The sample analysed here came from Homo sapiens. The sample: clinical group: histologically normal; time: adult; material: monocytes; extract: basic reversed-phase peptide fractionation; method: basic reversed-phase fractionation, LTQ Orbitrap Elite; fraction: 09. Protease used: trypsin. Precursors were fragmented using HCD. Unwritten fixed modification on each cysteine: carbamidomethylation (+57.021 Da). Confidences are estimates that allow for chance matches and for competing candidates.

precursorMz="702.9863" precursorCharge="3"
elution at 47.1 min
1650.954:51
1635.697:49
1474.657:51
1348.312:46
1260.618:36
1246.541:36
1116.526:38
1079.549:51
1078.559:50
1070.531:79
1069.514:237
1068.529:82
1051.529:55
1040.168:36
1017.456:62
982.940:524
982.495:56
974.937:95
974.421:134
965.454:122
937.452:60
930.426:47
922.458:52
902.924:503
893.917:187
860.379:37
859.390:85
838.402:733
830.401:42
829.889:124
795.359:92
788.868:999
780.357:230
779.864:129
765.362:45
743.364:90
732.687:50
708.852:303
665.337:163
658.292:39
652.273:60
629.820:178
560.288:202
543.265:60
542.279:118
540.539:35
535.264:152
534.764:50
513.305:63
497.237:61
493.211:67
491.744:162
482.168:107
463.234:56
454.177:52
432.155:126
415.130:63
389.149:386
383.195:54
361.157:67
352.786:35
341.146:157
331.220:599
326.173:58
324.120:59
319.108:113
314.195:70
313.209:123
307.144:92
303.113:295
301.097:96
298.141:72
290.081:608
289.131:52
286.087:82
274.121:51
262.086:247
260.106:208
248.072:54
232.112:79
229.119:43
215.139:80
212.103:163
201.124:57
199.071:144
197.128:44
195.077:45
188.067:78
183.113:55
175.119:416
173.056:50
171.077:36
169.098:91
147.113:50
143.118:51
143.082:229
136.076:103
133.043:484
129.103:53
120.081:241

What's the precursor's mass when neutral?
From (m/z − 1.00728) × 3 we get 2105.937 Da.

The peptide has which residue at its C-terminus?
Arginine, i.e. R.

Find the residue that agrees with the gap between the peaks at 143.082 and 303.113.
The distance between the peaks is 160.031, which fits the residue mass of cysteine (C) with carbamidomethylation, 160.031.

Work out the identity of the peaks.
y1 +R = 175.119 | y2 +R = 331.220 | y4 +ND = 560.288 | y7++ +LHD = 463.234 | y8++ +G = 491.744 | y10++ +YL = 629.820 | y11++ +A = 665.337 | y12++ +S = 708.852 | y13++ +C = 788.868 | y14++ +V = 838.402 | y15++ +E = 902.924 | y16++ +C = 982.940 | b1 +(carb)-V = 143.082 | b2 +C = 303.113 | b3 +E = 432.155 | y2-H2O = 313.209 | y2-NH3 = 314.195 | y4-H2O = 542.279 | y4-NH3 = 543.265 | y5-NH3 = 658.292 | y8-NH3 = 965.454 | y13-H2O++ = 779.864 | y13-NH3++ = 780.357 | y14-NH3++ = 829.889 | y15-H2O++ = 893.917 | y16-NH3++ = 974.421 | int. EV-CO = 201.124 | int. EV = 229.119 | int. VC-CO = 232.112 | int. CS = 248.072 | int. VC = 260.106 | int. CE-CO = 262.086 | int. CE = 290.081 | int. CSA-H2O = 301.097 | int. CSA = 319.108 | int. CEV = 389.149 | int. CSAY = 482.168 | C(cam) immonium = 133.043 | Y immonium = 136.076

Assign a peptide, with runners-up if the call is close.
(carb)-VCEVCSAYLGLHDNDRR
Confidence: 0.99
Alternatives: none found

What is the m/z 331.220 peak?
m/z 331.220: y2, the last 2 residues (RR), charge 1+.

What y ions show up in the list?
y1, y2, y4, y7, y8, y10, y11, y12, y13, y14, y15 and y16.

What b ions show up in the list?
b1, b2 and b3.

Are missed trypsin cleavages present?
The number of missed sites is 1: after R16.